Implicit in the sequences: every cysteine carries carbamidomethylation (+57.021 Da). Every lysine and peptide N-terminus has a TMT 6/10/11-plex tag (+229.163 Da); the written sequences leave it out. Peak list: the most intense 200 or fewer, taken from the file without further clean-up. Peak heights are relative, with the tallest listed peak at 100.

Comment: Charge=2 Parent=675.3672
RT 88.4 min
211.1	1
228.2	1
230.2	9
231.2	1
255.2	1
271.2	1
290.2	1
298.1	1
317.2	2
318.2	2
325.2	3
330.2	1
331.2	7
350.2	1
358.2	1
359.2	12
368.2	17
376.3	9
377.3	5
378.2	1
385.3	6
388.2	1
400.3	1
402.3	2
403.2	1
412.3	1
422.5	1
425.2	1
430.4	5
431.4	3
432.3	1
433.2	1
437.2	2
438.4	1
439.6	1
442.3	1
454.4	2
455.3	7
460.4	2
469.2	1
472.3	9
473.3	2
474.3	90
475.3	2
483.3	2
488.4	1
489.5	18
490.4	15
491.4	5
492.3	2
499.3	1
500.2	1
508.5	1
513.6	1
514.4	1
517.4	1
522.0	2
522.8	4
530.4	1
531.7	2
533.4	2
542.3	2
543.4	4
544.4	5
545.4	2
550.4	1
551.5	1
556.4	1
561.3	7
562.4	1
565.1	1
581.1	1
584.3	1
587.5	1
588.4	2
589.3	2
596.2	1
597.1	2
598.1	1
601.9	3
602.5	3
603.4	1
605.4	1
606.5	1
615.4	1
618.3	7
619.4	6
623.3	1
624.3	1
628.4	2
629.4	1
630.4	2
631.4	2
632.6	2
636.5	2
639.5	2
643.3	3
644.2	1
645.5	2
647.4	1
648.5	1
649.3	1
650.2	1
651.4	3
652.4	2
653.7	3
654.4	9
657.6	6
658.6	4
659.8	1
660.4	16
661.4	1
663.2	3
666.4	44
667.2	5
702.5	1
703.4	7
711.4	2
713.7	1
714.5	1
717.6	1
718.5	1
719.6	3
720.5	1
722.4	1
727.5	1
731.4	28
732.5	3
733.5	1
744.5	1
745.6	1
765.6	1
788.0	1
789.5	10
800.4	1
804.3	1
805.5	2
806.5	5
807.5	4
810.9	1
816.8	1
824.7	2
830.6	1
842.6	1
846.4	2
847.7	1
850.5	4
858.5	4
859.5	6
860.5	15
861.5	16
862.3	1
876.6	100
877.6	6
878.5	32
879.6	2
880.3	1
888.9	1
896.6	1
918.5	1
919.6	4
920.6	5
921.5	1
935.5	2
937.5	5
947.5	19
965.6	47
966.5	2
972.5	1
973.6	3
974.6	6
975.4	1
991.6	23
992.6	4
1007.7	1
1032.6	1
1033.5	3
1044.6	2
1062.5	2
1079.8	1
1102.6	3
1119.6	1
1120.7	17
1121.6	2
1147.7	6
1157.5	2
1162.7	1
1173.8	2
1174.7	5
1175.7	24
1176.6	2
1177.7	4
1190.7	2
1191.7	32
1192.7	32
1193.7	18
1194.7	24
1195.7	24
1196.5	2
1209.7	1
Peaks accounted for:
- y3, 385.3
- y4, 472.3
- y7, 789.5
- y8, 876.6
- y9, 991.6
- b1, 359.2
- b2, 474.3
- b3, 561.3
- b4, 618.3
- b5, 731.4
- b6, 878.5
- b7, 965.6
- b8, 1062.5
- b9, 1175.7
- y3-NH3, 368.2
- y4-H2O, 454.4
- y4-NH3, 455.3
- y8-H2O, 858.5
- y8-NH3, 859.5
- y9-H2O, 973.6
- y9-NH3, 974.6
- b3-H2O, 543.4
- b6-H2O, 860.5
- b6-NH3, 861.5
- b7-H2O, 947.5
- b8-H2O, 1044.6
- a1, 331.2
- a5, 703.4
- a6, 850.5
- a7, 937.5
- a9, 1147.7
- precursor-H2O++, 666.4
- y4 M+1, 473.3
- b2 M+1, 475.3
- b3 M+1, 562.4
- y8 M+1, 877.6
- b6 M+1, 879.6
- b7 M+1, 966.5
- y9-NH3 M+1, 975.4
- y9 M+1, 992.6
- b9 M+1, 1176.6
Plausible peptides:
  EDSGLFSPIR, probability 99%
Modified residues: only the fixed ones | Chemical formula: C57[13C]4H97N14[15N]O19 | Calculated mass: 1348.7190 Da | Error: +0.6 ppm | Backbone bonds with an ion: 9 of 9 | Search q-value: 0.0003 | Source protein: A-kinase anchor protein 11 (AKAP11, Q9UKA4) | Position in protein: 442-451 | Organism: Homo sapiens | Measured neutral mass: 1348.720 Da | Order taken from the database: none

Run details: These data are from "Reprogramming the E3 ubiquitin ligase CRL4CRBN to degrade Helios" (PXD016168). Sample: Homo sapiens. Experimental condition: run type: fraction series; strain: Jurkat; material: cells; health: T-cell acute lymphoblastic leukemia cell line; time: 4 hours; tmt channels: vehicle (DMSO) x3, ALV1 1 µM, ALV2 1 µM; fraction: 23. Digestion protease: trypsin. The instrument was Orbitrap Fusion Lumos, and the fragmentation method was CID. Fragment masses are of low resolution, good to about 0.5 m/z.